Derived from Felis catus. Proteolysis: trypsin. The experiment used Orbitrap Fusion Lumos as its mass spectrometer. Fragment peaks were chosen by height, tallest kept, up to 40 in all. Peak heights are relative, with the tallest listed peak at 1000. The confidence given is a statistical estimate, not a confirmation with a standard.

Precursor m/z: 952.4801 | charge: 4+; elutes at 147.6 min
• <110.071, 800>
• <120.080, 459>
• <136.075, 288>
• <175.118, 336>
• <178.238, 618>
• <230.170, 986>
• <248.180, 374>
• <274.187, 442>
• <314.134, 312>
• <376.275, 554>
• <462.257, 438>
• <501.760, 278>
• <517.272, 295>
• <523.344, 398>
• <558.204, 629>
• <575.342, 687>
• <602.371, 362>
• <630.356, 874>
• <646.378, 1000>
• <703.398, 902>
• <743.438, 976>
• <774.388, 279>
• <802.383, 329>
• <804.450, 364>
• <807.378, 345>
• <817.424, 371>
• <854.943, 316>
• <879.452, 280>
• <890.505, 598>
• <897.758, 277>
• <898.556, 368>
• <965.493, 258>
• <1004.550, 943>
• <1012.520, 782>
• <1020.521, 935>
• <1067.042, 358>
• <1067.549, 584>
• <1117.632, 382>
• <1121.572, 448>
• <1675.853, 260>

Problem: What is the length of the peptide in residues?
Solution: 32 residues in total.

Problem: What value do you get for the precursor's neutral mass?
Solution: Subtract 1.00728 from the m/z and multiply the result by 4: 3805.891 Da.

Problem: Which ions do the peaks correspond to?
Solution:
175.12  y1+ +R
274.19  y2+ +V
517.27  y4+ +NE
630.36  y5+ +L
743.44  y6+ +I
890.51  y7+ +F
1004.55  y8+ +N
1117.63  y9+ +I
462.26  b2+ +(+229.16)-MT
575.34  b3+ +I
646.38  b4+ +A
703.40  b5+ +G
804.45  b6+ +T
1020.52  b8+ +TD
1121.57  b9+ +T
1067.04  b18++
314.13  DTP internal
558.20  PSEED internal
110.07  H immonium
120.08  F immonium
230.17  cleaved tag
1067.55  b18++ isotope

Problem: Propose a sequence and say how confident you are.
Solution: (+229.16)-MTIAGTTDTPTDITHHPIPSEEDINFILNEVR 99%

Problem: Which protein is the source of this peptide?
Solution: Glycerol-3-phosphate dehydrogenase, mitochondrial (GPD2, A0ABI7ZWU8), residues 386 to 417.